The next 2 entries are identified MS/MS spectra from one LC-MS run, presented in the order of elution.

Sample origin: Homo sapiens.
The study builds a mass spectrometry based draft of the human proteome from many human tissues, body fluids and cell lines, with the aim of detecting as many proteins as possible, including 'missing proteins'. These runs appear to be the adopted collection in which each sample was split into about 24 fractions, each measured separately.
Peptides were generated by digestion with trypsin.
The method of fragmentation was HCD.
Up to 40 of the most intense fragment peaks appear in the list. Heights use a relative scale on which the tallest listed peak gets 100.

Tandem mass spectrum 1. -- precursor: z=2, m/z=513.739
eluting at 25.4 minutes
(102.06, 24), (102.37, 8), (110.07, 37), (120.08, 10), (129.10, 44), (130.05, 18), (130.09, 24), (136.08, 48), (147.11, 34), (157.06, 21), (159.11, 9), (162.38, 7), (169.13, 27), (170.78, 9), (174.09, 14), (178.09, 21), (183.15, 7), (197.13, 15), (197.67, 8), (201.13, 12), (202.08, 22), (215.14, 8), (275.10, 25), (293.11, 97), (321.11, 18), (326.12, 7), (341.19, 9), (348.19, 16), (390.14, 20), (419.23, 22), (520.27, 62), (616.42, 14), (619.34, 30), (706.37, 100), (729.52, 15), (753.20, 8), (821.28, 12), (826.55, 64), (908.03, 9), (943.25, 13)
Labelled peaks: 706.37 -> y7, 293.11 -> a2, 520.27 -> y5, 136.08 -> imm Y, 129.10 -> y1-H2O, 147.11 -> y1, 619.34 -> y6, 130.09 -> y1-NH3, 419.23 -> y4, 202.08 -> NS internal, 390.14 -> b3-H2O, 130.05 -> a1, 321.11 -> b2, 348.19 -> y3, 174.09 -> NS-CO internal, 201.13 -> VT internal
Putative peptide: (ac)-DYSVTANSK
Confidence in the match: 99%

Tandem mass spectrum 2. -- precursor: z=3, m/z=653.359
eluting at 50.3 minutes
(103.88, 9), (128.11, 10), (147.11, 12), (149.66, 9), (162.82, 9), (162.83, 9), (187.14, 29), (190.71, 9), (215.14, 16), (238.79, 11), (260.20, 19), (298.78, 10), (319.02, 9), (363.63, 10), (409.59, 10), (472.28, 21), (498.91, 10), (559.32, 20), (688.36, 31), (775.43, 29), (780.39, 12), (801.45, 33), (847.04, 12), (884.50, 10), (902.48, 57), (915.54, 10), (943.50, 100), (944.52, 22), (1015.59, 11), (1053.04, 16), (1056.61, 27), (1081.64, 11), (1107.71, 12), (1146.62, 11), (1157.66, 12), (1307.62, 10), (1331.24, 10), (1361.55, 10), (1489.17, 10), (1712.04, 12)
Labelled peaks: 943.50 -> b8, 902.48 -> y8, 688.36 -> y6, 472.28 -> y4, 559.32 -> y5, 260.20 -> y2, 147.11 -> y1, 128.11 -> a1
Putative peptide: (ac)-LFQRSTPAITLESPDIK
Confidence in the match: 90%